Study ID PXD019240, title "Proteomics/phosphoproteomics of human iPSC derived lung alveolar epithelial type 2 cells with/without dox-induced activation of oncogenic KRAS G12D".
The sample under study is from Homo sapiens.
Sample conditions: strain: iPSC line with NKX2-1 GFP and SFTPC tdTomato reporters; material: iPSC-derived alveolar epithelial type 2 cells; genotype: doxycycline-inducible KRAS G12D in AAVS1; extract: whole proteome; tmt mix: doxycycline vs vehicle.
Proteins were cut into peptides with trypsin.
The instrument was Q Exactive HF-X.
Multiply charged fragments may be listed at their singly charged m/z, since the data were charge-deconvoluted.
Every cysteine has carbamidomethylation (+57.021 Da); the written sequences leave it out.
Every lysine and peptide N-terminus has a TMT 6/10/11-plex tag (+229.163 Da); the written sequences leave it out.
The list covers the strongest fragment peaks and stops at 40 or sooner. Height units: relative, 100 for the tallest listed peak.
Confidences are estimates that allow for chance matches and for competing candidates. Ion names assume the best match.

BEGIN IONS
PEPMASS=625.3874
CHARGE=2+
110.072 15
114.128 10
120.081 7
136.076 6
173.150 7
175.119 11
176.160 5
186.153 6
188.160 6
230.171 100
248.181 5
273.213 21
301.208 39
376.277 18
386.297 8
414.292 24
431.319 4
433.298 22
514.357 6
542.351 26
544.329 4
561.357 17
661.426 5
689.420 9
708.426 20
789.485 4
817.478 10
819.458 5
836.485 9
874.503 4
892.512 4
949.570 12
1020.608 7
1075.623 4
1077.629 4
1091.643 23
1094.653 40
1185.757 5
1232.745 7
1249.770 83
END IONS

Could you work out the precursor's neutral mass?
In daltons, 1248.760, from (m/z − 1.00728) × 2.

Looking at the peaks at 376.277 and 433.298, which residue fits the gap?
Gap 57.021: glycine (G), residue mass 57.021.

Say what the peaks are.
  120.081 imm F
  230.171 tag ion
  273.213 a1
  301.208 b1
  376.277 y1
  386.297 a2
  414.292 b2
  433.298 y2
  514.357 a3
  542.351 b3
  544.329 y3-NH3
  561.357 y3
  661.426 a4
  689.420 b4
  708.426 y4
  789.485 a5
  817.478 b5
  819.458 y5-NH3
  836.485 y5
  874.503 b6
  949.570 y6
  1249.770 parent

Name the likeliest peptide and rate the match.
{"ALQFQGK": 0.99}